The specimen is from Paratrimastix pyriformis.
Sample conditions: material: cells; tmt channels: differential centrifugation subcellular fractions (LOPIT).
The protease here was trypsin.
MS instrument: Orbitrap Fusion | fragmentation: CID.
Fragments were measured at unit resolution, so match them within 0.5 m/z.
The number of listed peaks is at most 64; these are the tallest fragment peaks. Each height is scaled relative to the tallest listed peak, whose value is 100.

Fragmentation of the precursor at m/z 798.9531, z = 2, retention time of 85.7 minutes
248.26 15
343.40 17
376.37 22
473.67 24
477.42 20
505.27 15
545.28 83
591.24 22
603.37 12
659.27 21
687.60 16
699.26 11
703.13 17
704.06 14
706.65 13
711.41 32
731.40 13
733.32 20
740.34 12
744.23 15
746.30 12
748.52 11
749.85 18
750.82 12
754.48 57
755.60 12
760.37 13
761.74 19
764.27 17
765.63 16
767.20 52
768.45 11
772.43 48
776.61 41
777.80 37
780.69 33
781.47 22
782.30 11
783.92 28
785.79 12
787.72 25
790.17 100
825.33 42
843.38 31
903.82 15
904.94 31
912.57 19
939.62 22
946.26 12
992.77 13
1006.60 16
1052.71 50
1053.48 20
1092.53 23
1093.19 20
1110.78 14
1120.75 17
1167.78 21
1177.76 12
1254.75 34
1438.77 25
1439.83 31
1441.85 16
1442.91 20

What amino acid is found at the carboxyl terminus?
Lysine, i.e. K.

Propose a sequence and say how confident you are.
- (tmt)-LSDNIAYNTK(tmt) - 99%

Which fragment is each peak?
* 343.40 = b1
* 376.37 = y1
* 477.42 = y2
* 545.28 = b3
* 591.24 = y3
* 659.27 = b4
* 754.48 = y4
* 755.60 = y4 isotope
* 772.43 = b5
* 790.17 = prec-H2O++
* 825.33 = y5
* 843.38 = b6
* 1006.60 = b7
* 1052.71 = y7
* 1120.75 = b8
* 1167.78 = y8
* 1254.75 = y9

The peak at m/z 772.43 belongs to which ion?
Ion: b5. m/z: 772.43. Corresponds to the first 5 residues (LSDNI), charge 1+.

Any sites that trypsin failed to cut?
No.

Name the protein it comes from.
Cation channel sperm-associated protein 2 (PAPYR_3071, A0ABQ8UVN4), residues 27 to 36.